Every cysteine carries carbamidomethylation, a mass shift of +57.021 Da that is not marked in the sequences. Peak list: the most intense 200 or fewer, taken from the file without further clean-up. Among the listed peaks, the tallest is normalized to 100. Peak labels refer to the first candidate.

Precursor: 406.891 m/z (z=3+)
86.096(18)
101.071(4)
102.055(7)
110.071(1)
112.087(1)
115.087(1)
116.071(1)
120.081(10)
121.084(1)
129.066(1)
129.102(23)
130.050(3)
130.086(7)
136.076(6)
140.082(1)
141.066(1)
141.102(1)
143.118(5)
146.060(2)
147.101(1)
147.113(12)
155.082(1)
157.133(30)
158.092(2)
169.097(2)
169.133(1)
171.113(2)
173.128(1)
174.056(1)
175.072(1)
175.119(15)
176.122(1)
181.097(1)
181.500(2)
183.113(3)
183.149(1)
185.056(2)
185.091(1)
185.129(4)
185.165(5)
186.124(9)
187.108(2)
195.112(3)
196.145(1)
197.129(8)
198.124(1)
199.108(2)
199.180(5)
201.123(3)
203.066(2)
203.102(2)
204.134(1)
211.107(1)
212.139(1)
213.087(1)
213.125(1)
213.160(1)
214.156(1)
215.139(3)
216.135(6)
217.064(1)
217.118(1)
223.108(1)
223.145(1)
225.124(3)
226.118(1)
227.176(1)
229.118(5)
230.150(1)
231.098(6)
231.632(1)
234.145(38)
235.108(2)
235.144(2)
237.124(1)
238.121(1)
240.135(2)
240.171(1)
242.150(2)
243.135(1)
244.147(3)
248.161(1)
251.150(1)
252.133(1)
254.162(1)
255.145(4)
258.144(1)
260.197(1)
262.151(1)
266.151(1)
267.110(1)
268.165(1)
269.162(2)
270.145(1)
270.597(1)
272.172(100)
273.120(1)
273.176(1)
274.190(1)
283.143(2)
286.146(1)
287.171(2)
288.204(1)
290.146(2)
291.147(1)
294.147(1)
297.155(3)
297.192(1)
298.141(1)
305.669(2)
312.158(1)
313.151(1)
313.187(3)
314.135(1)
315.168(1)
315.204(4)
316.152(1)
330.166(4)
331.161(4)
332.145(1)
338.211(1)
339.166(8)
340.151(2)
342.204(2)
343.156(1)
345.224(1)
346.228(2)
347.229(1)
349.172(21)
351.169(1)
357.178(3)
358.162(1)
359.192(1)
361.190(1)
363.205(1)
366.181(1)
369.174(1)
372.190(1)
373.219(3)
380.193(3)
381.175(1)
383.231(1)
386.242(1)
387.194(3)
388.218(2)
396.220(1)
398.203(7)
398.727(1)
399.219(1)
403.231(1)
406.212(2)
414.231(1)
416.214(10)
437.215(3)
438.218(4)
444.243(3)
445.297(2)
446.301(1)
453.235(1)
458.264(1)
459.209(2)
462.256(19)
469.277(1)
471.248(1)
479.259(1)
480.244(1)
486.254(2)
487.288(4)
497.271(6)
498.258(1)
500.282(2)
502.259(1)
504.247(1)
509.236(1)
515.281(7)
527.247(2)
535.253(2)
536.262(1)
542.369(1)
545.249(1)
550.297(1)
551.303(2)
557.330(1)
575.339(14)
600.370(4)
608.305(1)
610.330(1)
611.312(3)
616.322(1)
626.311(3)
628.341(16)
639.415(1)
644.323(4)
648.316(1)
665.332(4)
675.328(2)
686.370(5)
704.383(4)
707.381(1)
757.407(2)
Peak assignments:
| m/z | ion |
|---|---|
| 147.113 | y1 +K |
| 234.145 | y2 +S |
| 349.172 | y3 +D |
| 462.256 | y4 +L |
| 231.632 | y4^2 |
| 575.339 | y5 +L |
| 704.383 | y6 +E |
| 186.124 | b2 +GK |
| 287.171 | b3 +T |
| 416.214 | b4 +E |
| 515.281 | b5 +V |
| 258.144 | b5^2 |
| 644.323 | b6 +E |
| 757.407 | b7 +L |
| 129.102 | y1-18 |
| 130.086 | y1-17 |
| 216.135 | y2-18 |
| 217.118 | y2-17 |
| 331.161 | y3-18 |
| 332.145 | y3-17 |
| 444.243 | y4-18 |
| 557.330 | y5-18 |
| 686.370 | y6-18 |
| 169.097 | b2-17 |
| 269.162 | b3-18 |
| 270.145 | b3-17 |
| 398.203 | b4-18 |
| 497.271 | b5-18 |
| 498.258 | b5-17 |
| 626.311 | b6-18 |
| 388.218 | a4 |
| 487.288 | a5 |
| 298.141 | internal-LDS-18 |
| 316.152 | internal-LDS |
| 330.166 | internal-TEV |
| 340.151 | internal-EVE-18 |
| 342.204 | internal-VEL |
| 358.162 | internal-EVE |
| 359.192 | internal-KTE |
| 458.264 | internal-KTEV |
| 459.209 | internal-TEVE |
| 471.248 | internal-EVEL |
| 86.096 | immonium L/I |
| 102.055 | immonium E |
Top hit: GKTEVELLDSK
Certainty: near certain
Elemental formula: C52H91N13O20
Intensity explained: 38%
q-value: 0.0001
Measured neutral mass: 1217.651 Da
Order not shown by the fragments: G1-K2

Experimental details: Species: Lathyrus oleraceus. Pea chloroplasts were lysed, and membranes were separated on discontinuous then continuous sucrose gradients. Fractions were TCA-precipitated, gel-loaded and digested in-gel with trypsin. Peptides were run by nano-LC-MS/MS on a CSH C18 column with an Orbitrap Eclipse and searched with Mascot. The sample: material: chloroplast membrane fraction; extract: sucrose gradient membrane fraction, in-gel tryptic digest. The digestion used trypsin. For these measurements the instrument was Orbitrap Eclipse.